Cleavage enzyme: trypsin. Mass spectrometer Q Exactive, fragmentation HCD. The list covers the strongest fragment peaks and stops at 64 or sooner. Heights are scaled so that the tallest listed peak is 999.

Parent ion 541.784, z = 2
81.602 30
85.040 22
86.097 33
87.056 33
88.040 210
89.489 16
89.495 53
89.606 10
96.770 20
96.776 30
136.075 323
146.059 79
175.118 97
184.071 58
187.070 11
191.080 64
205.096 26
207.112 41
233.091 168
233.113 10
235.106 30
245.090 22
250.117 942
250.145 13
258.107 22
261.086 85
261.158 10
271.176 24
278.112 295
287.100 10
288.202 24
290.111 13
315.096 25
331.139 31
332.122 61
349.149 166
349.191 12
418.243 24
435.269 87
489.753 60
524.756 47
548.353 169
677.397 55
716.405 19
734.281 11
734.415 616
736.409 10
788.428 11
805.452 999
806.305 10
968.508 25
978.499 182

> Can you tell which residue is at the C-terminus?
Residue: arginine (R).

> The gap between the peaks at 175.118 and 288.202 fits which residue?
Taking the difference yields 113.084, in agreement with leucine or isoleucine (L/I), residue mass 113.084.

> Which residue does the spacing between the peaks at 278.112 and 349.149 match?
The peaks are 71.037 apart, matching alanine (A) with residue mass 71.037.

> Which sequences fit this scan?
NYAGEIFLR
Assignment confidence: 99%

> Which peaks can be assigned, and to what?
y7 (805.452), a2 (250.117), y6 (734.415), immonium Y (136.075), b2 (278.112), y4 (548.353), b3 (349.149), y1 (175.118), y3 (435.269), b2-NH3 (261.086), b3-NH3 (332.122), y5 (677.397), int(YA-CO) (207.112), a1 (87.056), immonium L/I (86.097), b3-H2O (331.139), int(YA) (235.106), y8 (968.508), y2-NH3 (271.176), y2 (288.202), y3-NH3 (418.243), int(AGE) (258.107), y6-H2O (716.405), y7-NH3 (788.428), int(GE) (187.070), int(IF) (261.158)

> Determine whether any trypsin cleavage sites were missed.
Zero missed sites.